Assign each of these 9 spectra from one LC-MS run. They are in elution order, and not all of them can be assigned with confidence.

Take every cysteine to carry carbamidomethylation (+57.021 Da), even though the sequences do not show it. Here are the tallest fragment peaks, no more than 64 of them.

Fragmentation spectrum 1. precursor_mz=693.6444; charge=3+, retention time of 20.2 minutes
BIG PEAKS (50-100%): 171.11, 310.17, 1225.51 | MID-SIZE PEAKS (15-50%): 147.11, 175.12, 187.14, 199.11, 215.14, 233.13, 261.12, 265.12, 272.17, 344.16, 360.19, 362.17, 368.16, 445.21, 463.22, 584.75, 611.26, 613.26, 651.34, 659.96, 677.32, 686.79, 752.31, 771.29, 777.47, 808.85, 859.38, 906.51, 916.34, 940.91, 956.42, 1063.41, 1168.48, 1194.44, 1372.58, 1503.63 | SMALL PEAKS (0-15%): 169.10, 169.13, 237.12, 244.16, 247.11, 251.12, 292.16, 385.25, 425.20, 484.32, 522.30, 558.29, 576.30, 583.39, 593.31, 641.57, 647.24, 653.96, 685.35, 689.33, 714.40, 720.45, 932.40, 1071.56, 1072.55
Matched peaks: -
Plausible peptides: none found

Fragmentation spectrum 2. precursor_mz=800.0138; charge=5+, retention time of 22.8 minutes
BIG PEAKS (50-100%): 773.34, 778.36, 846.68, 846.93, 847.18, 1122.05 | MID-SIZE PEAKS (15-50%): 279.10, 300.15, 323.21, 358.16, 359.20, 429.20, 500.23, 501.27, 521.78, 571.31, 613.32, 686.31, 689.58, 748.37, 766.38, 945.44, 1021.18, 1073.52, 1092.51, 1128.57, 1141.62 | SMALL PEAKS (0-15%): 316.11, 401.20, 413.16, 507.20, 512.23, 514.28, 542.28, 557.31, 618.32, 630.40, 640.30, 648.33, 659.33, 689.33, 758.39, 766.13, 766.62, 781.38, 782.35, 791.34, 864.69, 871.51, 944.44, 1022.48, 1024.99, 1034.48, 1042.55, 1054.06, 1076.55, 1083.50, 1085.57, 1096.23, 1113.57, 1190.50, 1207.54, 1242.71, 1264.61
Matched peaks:
1122.05  y19^2+
748.37  y19^3+
429.20  b4
1021.18  y27^3+
323.21  internal-PPK
501.27  y4
1073.52  y18^2+
300.15  b3
1128.57  y30^3+
613.32  b6
358.16  internal-DEL
630.40  internal-PPKPPL
542.28  b5
512.23  internal-PEGEV
1242.71  b12
648.33  y5
413.16  internal-PEGE
514.28  a5
316.11  internal-ADE
401.20  a4
1096.23  y29^3+
1264.61  y22^2+
1024.99  y17^2+
781.38  y20^3+
Plausible peptides:
1) LADELAPPKPPLPEGEVPPPRPPPPEEKDEEFPEQK (confidence 0.90)

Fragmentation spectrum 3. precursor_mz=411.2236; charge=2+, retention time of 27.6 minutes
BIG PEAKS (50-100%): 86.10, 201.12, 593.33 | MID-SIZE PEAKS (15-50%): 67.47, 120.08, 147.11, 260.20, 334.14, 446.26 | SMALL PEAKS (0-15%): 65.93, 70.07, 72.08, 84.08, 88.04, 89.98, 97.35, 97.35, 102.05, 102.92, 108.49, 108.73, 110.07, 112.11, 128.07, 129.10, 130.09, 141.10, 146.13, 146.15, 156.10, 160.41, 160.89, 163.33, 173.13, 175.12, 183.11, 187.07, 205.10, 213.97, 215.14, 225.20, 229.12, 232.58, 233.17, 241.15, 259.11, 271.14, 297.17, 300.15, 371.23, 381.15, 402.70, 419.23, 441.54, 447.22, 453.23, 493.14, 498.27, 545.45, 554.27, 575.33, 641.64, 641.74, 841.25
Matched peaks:
201.12  a2
86.10  immonium L/I
593.33  y5
120.08  immonium F
260.20  y2
446.26  y4
334.14  internal-FGE
147.11  y1
229.12  b2
129.10  y1-18
84.08  immonium K-17
88.04  a1
130.09  y1-17
205.10  internal-FG
371.23  y3-18
102.05  immonium E
300.15  internal-GEL
297.17  y5^2+
187.07  internal-GE
Plausible peptides:
1) DLFGELK (confidence 0.45)

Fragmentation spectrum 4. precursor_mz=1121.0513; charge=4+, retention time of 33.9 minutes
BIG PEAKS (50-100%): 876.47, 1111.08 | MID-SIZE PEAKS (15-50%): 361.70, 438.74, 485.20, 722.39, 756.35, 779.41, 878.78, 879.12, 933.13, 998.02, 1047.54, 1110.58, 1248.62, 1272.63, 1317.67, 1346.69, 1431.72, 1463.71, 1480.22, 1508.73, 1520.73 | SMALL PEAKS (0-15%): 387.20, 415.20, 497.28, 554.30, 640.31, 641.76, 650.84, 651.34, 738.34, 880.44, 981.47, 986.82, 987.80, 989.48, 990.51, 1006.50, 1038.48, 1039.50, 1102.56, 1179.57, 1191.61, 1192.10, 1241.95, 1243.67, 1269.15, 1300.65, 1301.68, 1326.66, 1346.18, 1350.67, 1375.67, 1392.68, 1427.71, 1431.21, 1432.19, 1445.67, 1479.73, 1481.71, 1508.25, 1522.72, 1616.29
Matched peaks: -
Plausible peptides: unknown

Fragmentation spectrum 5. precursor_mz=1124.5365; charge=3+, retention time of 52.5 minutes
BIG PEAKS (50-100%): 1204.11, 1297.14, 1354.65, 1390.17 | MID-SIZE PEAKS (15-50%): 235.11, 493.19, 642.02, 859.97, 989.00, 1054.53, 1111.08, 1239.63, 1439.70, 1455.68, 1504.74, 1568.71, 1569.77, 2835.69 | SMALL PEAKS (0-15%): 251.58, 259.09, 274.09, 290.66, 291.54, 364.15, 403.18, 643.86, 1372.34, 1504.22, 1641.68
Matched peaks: -
Plausible peptides: unassigned

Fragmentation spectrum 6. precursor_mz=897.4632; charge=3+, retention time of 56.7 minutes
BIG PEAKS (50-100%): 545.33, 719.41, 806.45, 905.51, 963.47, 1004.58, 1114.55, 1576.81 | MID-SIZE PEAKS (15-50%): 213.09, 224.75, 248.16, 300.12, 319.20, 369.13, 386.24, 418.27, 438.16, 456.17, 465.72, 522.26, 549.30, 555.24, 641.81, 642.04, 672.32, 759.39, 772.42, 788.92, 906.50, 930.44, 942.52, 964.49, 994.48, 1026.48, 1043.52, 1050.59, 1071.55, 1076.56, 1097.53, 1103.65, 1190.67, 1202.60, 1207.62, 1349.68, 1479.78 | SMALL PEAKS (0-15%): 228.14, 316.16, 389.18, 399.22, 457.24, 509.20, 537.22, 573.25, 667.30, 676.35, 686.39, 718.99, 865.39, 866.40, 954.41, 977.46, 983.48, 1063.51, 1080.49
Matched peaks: -
Plausible peptides: unassigned

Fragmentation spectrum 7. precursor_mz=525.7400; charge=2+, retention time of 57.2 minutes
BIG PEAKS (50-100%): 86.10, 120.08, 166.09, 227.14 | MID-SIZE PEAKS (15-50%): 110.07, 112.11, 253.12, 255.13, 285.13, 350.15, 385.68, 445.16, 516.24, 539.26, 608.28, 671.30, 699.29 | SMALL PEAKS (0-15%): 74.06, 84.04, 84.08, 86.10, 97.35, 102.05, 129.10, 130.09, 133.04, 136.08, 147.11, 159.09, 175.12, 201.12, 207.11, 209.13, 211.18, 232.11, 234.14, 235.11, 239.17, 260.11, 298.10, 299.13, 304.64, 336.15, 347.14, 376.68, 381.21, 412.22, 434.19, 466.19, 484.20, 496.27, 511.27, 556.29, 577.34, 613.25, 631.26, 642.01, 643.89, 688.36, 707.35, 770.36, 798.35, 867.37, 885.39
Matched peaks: -
Plausible peptides: no reliable match

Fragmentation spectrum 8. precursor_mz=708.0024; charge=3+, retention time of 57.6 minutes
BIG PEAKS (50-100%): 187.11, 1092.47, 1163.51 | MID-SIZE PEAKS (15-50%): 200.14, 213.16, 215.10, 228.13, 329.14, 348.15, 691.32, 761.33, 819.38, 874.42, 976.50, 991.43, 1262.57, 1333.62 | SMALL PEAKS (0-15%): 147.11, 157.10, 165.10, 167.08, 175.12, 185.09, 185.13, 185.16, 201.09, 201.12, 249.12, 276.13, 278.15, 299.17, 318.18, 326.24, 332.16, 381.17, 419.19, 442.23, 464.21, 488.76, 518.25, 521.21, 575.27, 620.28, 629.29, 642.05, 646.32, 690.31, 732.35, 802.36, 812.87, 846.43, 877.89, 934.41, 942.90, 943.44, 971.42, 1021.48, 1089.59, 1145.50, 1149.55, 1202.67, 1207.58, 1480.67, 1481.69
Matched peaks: -
Plausible peptides: no peptide assigned

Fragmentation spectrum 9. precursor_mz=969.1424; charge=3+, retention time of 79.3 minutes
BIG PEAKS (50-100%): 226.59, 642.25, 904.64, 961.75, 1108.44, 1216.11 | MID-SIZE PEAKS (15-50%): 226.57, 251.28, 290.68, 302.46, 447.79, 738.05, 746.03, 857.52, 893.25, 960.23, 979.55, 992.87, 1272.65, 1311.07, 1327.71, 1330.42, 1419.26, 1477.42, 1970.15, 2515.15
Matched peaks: -
Plausible peptides: not identified

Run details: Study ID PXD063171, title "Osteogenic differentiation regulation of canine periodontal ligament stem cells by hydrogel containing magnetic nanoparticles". The sample derives from Canis lupus lupus. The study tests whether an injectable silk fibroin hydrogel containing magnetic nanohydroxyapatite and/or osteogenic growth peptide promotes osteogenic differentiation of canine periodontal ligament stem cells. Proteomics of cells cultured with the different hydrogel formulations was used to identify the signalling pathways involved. Experimental condition: material: periodontal ligament stem cells. Protease for the digest: trypsin. The peptides were measured on Q Exactive.